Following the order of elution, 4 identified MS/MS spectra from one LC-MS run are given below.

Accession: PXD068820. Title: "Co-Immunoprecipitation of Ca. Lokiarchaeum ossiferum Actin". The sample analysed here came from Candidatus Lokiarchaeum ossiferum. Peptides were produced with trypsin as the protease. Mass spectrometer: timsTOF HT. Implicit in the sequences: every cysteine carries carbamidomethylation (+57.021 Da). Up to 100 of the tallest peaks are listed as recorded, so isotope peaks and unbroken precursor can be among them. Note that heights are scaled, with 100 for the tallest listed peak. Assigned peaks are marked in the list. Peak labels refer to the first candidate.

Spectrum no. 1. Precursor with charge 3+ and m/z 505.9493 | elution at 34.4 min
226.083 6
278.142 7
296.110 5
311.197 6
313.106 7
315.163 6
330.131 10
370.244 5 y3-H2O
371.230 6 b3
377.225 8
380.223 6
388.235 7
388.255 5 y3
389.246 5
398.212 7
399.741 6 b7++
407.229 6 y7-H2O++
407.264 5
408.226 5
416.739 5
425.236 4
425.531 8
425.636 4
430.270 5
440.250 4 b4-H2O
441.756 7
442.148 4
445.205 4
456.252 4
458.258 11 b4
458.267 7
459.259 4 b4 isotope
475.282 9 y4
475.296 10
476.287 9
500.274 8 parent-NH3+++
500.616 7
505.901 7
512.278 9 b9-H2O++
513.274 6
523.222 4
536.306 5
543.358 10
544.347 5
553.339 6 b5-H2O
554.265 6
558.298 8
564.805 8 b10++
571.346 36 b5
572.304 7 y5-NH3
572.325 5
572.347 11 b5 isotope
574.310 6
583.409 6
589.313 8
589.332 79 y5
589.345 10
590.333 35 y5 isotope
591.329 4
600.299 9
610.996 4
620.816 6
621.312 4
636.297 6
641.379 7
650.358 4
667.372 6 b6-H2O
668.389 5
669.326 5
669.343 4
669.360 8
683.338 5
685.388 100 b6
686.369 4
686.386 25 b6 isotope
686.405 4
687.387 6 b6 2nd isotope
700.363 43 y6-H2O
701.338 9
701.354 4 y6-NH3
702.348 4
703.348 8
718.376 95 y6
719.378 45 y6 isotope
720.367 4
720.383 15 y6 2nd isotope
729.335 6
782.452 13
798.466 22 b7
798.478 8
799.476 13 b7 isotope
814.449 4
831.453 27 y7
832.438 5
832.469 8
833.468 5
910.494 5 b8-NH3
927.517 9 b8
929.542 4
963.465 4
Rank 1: KIESLNLENSQLK [near certain]
Calculated monoisotopic mass: 1514.8304 Da
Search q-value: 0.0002

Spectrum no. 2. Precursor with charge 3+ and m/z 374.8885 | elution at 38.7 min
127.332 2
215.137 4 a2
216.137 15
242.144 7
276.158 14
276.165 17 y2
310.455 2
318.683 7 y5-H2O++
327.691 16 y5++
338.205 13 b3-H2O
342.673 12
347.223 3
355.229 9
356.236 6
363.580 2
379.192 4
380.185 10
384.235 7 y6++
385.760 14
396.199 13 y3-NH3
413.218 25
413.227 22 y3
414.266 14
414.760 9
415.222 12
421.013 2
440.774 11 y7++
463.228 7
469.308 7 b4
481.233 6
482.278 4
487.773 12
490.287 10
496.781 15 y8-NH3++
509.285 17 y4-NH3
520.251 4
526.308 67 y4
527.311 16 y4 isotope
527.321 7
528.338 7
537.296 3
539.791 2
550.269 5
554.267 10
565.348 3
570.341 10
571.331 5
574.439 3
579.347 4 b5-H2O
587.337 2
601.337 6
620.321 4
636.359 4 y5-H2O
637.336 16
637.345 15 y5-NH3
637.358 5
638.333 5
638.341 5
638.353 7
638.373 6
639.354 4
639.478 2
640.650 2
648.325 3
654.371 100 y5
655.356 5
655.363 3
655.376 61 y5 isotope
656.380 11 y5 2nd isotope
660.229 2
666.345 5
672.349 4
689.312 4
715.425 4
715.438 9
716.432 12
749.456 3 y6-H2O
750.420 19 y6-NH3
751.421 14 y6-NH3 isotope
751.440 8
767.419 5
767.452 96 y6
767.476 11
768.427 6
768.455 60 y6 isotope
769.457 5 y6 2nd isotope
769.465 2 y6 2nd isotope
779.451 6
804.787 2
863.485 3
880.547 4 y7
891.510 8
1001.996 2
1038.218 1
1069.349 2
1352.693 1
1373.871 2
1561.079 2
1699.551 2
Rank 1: LEILQIHTR [very likely]
Calculated monoisotopic mass: 1121.6557 Da
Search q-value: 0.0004

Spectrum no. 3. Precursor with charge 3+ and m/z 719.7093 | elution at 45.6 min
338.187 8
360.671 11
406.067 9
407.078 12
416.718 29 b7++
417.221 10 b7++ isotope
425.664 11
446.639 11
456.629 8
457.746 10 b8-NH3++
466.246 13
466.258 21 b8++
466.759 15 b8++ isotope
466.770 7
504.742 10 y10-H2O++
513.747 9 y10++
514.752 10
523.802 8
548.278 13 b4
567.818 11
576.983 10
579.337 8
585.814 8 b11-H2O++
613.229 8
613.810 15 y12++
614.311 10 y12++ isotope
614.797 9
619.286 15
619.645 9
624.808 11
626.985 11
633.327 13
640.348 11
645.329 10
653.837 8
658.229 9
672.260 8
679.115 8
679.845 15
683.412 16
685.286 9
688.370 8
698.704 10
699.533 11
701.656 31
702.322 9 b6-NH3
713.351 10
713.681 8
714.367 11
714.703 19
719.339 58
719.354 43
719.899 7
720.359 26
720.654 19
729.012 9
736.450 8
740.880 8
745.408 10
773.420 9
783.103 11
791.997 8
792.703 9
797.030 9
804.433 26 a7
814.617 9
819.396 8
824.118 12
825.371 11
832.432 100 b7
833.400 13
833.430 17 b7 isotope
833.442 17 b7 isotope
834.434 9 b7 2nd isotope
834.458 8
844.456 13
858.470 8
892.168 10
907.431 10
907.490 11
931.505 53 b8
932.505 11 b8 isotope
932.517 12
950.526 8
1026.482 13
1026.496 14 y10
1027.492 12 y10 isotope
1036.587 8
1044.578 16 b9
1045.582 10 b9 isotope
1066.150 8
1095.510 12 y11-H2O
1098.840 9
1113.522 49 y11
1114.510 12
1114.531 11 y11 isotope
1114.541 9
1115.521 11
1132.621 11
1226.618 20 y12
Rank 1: RDLYGNIVLSGGSTM[+15.9949]YPGLK [very likely]
Calculated monoisotopic mass: 2156.0936 Da
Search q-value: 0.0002

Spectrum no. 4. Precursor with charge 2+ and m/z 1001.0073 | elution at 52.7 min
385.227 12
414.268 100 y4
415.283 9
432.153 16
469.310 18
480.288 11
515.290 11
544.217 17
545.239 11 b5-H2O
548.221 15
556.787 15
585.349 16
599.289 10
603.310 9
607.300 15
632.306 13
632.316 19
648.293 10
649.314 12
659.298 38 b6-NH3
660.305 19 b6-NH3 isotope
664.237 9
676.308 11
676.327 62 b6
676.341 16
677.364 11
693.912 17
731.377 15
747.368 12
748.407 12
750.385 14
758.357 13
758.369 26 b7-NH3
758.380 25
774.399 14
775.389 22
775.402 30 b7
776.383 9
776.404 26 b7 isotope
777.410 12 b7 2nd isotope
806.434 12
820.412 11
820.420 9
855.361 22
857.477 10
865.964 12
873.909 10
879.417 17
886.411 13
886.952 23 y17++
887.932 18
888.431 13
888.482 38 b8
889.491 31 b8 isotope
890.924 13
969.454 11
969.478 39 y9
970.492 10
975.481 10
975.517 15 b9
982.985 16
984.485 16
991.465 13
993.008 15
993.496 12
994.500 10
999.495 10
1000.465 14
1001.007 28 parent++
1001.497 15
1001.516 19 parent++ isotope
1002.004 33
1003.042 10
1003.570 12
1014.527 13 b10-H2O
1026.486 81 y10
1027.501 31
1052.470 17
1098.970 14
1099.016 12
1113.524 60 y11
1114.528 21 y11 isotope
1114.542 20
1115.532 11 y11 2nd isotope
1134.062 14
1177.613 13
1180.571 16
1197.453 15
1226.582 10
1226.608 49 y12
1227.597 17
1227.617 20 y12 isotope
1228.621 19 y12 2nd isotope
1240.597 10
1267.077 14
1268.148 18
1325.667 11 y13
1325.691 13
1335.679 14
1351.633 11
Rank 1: DLYGNIVLSGGSTM[+15.9949]YPGLK [near certain]
Calculated monoisotopic mass: 1999.9925 Da
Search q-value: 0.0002